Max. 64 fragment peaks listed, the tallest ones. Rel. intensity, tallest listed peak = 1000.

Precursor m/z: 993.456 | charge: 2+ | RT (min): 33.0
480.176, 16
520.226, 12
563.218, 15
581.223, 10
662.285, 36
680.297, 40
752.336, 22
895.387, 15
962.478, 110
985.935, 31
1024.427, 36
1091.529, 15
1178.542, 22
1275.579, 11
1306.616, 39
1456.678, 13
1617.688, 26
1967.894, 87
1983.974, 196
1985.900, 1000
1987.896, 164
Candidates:
1) M(+15.99)SSASTVQSEPIDEWFR - 90%
Mods: oxidation on M1
Theoretical neutral mass: 1984.8837 Da
Cleavages seen: 7 of 16
Precursor neutral mass: 1984.897 Da
Assignments:
p+	1985.900
y7+	962.478
b7+	680.297
y10+	1306.616
b10+	1024.427
b7-H2O+	662.285
y9+	1178.542
y5+	752.336
b5+	480.176
b6-H2O+	563.218
b9+	895.387
y8+	1091.529
b6+	581.223

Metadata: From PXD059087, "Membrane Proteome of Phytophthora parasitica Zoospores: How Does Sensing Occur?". The sample material stems from Phytophthora nicotianae. Experimental condition: material: zoospore flagella membrane fraction; time: zoospore stage; medium: V8 liquid medium, then 2% water agar for 7 days, zoospores released in water; extract: membrane-enriched (Mem-PER), SDS-PAGE gel band in-gel tryptic digest. The digest was prepared with trypsin. Measured on timsTOF Pro.